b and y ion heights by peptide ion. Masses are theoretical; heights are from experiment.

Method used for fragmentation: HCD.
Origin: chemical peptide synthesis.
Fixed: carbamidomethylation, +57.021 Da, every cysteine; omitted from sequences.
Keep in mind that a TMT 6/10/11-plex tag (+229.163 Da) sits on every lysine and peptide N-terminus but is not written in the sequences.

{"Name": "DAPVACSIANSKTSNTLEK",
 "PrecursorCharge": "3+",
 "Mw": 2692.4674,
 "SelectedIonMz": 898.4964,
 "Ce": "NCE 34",
 "peakList": [[345.197, 9999, "b1"], [416.234, 6000, "b2"], [376.276, 5200, "y1"], [612.355, 2900, "b4"], [505.318, 1800, "y2"], [683.393, 1800, "b5"], [513.287, 1600, "b3"], [930.455, 1400, "b7"], [1021.573, 1400, "y7"], [920.525, 1300, "y6"], [1139.627, 1100, "y17 2+"], [618.402, 1000, "y3"], [825.975, 1000, "y11 2+"], [843.423, 1000, "b6"], [719.450, 800, "y4"], [733.435, 800, "y9 2+"], [836.958, 800, "b12 2+"], [1041.567, 800, "y15 2+"], [1043.539, 800, "b8"], [833.493, 700, "y5"], [790.456, 600, "y10 2+"], [1006.048, 600, "y14 2+"], [1114.576, 600, "b9"], [689.919, 500, "y8 2+"], [882.517, 500, "y12 2+"], [887.482, 500, "b13 2+"], [926.033, 500, "y13 2+"], [1175.146, 500, "y18 2+"], [988.020, 400, "b15 2+"], [1038.543, 400, "b16 2+"], [1228.619, 400, "b10"], [1095.085, 300, "b17 2+"], [1465.863, 300, "y9"], [1579.906, 300, "y10"], [1650.943, 300, "y11"], [930.998, 200, "b14 2+"], [1159.607, 200, "b18 2+"]]}

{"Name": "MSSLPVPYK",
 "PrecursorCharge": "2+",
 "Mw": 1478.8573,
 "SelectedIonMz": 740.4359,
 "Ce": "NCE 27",
 "peakList": [[648.359, 9999, "b4"], [636.392, 9901, "y3"], [832.513, 6699, "y5"], [844.480, 3501, "b6"], [361.211, 3200, "b1"], [376.276, 2800, "y1"], [535.275, 2400, "b3"], [448.243, 1700, "b2"], [1119.661, 700, "y8"], [735.460, 400, "y4"], [945.597, 400, "y6"], [745.412, 300, "b5"], [1032.629, 300, "y7"], [539.339, 200, "y2"], [1104.596, 200, "b8"], [416.760, 100, "y5 2+"], [473.302, 100, "y6 2+"]]}

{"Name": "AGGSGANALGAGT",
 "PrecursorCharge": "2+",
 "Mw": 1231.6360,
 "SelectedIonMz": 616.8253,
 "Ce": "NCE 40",
 "peakList": [[744.384, 9999, "b7"], [815.421, 7597, "b8"], [630.341, 6801, "b6"], [559.304, 6201, "b5"], [502.282, 1700, "b4"], [177.087, 1400, "y2"], [301.207, 1100, "b1"], [415.250, 900, "b3"], [120.066, 700, "y1"], [928.505, 700, "b9"], [985.526, 600, "b10"], [358.229, 500, "b2"], [305.146, 100, "y4"]]}

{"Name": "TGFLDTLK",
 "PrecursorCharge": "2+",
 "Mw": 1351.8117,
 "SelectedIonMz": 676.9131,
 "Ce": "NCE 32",
 "peakList": [[590.407, 9999, "y3"], [763.419, 8500, "b5"], [376.276, 5097, "y1"], [331.218, 3300, "b1"], [535.308, 3200, "b3"], [705.434, 3000, "y4"], [648.392, 2199, "b4"], [1022.608, 2199, "y7"], [818.518, 1899, "y5"], [388.239, 1600, "b2"], [489.360, 1600, "y2"], [864.466, 1500, "b6"], [977.551, 1400, "b7"], [965.587, 600, "y6"]]}

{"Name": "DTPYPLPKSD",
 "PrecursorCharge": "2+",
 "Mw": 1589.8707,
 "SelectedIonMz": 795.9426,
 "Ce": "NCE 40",
 "peakList": [[675.387, 9999, "y4"], [345.197, 7597, "b1"], [446.245, 4399, "b2"], [706.361, 2900, "b4"], [885.524, 2600, "y6"], [916.498, 1000, "b6"], [788.472, 600, "y5"], [578.335, 500, "y3"], [803.414, 500, "b5"], [1145.640, 500, "y8"], [543.298, 400, "b3"], [685.908, 300, "b8 2+"], [1048.588, 300, "y7"], [443.266, 200, "y6 2+"], [729.424, 200, "b9 2+"], [1246.688, 200, "y9"]]}

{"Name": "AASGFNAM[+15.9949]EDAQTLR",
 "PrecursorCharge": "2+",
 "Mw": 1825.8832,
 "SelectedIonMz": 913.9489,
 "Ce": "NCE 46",
 "peakList": [[588.346, 9999, "y5"], [301.207, 8998, "b1"], [175.119, 7997, "y1"], [516.298, 6298, "b4"], [777.409, 5200, "b6"], [372.244, 5000, "b2"], [663.366, 4099, "b5"], [459.276, 3798, "b3"], [288.203, 2300, "y2"], [848.446, 2199, "b7"], [703.373, 1400, "y6"], [517.309, 1300, "y4"], [389.251, 700, "y3"], [832.416, 700, "y7"]]}

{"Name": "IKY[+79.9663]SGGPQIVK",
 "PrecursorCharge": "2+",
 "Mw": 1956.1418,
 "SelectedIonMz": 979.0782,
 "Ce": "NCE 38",
 "peakList": [[376.276, 9999, "y1"], [475.344, 4799, "y2"], [685.368, 3300, "b8 2+"], [700.512, 2900, "b2"], [343.254, 2199, "b1"], [588.428, 1600, "y3"], [813.540, 1400, "y5"], [741.910, 1300, "b9 2+"], [1014.615, 1300, "y8"], [1144.617, 1200, "b6"], [1369.728, 1200, "b8"], [807.955, 1100, "y10 2+"], [870.561, 1100, "y6"], [927.582, 1100, "y7"], [1482.812, 1100, "b9"], [943.542, 900, "b3"], [1581.881, 900, "b10"], [1087.595, 800, "b5"], [572.812, 700, "b6 2+"], [1257.644, 700, "y9"], [791.444, 500, "b10 2+"], [1030.574, 500, "b4"], [716.487, 300, "y4"], [1614.902, 300, "y10"]]}

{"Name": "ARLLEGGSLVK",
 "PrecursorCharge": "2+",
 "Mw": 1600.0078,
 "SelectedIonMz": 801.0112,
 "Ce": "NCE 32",
 "peakList": [[376.276, 9999, "y1"], [812.519, 5820, "b5"], [789.503, 5673, "y6"], [1225.747, 4924, "b10"], [301.207, 3581, "b1"], [1144.714, 2090, "y9"], [457.308, 1791, "b2"], [1300.815, 1791, "y10"], [475.344, 1642, "y2"], [1126.678, 1642, "b9"], [613.377, 1194, "b10 2+"], [1031.630, 1194, "y8"], [918.546, 895, "y7"], [650.911, 746, "y10 2+"], [563.843, 597, "b9 2+"], [588.428, 597, "y3"], [1013.594, 597, "b8"], [570.393, 448, "b3"], [683.477, 448, "b4"], [507.301, 298, "b8 2+"], [675.460, 298, "y4"], [732.482, 298, "y5"], [869.541, 298, "b6"]]}

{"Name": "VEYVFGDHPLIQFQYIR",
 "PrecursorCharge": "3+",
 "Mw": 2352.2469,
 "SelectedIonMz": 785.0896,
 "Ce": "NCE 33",
 "peakList": [[1177.673, 9999, "y9"], [1039.530, 8798, "b7"], [588.798, 4899, "b8 2+"], [854.452, 3501, "y6"], [967.536, 3501, "y7"], [589.340, 3200, "y9 2+"], [720.413, 2700, "b4"], [693.866, 2099, "b10 2+"], [1080.620, 2099, "y8"], [1176.589, 1899, "b8"], [726.393, 1500, "y5"], [175.119, 1400, "y1"], [750.408, 1300, "b11 2+"], [621.345, 1200, "b3"], [637.324, 1100, "b9 2+"], [867.481, 1100, "b5"], [814.438, 900, "b12 2+"], [924.503, 900, "b6"], [657.870, 800, "y10 2+"], [329.239, 700, "b1"], [458.281, 600, "b2"], [579.325, 500, "y4"], [952.001, 500, "b14 2+"], [1090.075, 500, "b16 2+"], [288.203, 400, "y2"], [451.266, 400, "y3"], [817.428, 400, "y13 2+"], [1033.533, 400, "b15 2+"], [887.972, 300, "b13 2+"], [948.494, 300, "y15 2+"], [1013.015, 300, "y16 2+"], [1486.780, 300, "y12"], [484.272, 200, "y7 2+"], [866.962, 200, "y14 2+"], [1314.732, 200, "y10"]]}

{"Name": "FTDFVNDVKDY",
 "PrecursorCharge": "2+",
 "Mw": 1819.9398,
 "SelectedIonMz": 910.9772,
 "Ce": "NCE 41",
 "peakList": [[593.313, 9999, "b3"], [1068.520, 4099, "b7"], [740.382, 3401, "b4"], [753.434, 2800, "y4"], [377.239, 2500, "b1"], [654.366, 2300, "y3"], [839.450, 1600, "b5"], [982.504, 1200, "y6"], [478.286, 1100, "b2"], [953.493, 900, "b6"], [868.461, 800, "y5"], [820.440, 700, "b10 2+"], [1081.573, 500, "y7"], [1167.588, 500, "b8"], [1228.641, 500, "y8"], [762.927, 300, "b9 2+"], [1444.716, 300, "y10"], [1343.668, 200, "y9"]]}

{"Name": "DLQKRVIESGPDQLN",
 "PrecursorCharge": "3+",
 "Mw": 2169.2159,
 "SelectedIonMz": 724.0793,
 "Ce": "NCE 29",
 "peakList": [[899.017, 9999, "b12 2+"], [963.046, 8398, "b13 2+"], [133.061, 6801, "y1"], [246.145, 3200, "y2"], [345.197, 1999, "b1"], [720.951, 1999, "b8 2+"], [792.977, 1999, "b10 2+"], [1019.589, 1200, "b14 2+"], [656.429, 800, "b7 2+"], [764.467, 800, "b9 2+"], [550.353, 400, "b5 2+"]]}

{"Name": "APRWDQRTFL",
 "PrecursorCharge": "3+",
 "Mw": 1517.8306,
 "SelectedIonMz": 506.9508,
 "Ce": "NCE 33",
 "peakList": [[428.237, 9999, "b5 2+"], [664.378, 4443, "y5"], [277.684, 2221, "b3 2+"], [492.267, 1999, "b6 2+"], [132.102, 1111, "y1"], [301.207, 1111, "b1"], [279.170, 666, "y2"], [779.405, 666, "y6"], [536.319, 444, "y4"], [609.823, 444, "y9 2+"], [965.484, 444, "y7"], [370.724, 222, "b4 2+"]]}

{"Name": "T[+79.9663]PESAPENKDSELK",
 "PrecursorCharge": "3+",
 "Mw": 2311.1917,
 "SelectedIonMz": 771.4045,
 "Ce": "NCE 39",
 "peakList": [[759.432, 9999, "y9 2+"], [411.184, 8598, "b1"], [705.434, 6401, "y4"], [376.276, 5698, "y1"], [951.515, 5698, "y13 2+"], [489.360, 3701, "y2"], [838.467, 3200, "y11 2+"], [646.385, 3100, "y7 2+"], [794.951, 2099, "y10 2+"], [820.461, 1500, "y5"], [1517.858, 1400, "y9"], [902.988, 1000, "y12 2+"], [618.402, 900, "y3"], [589.363, 700, "y6 2+"], [1675.927, 400, "y11"], [637.280, 300, "b3"], [710.906, 300, "y8 2+"], [1291.762, 300, "y7"], [804.390, 200, "b10 2+"], [1177.719, 200, "y6"]]}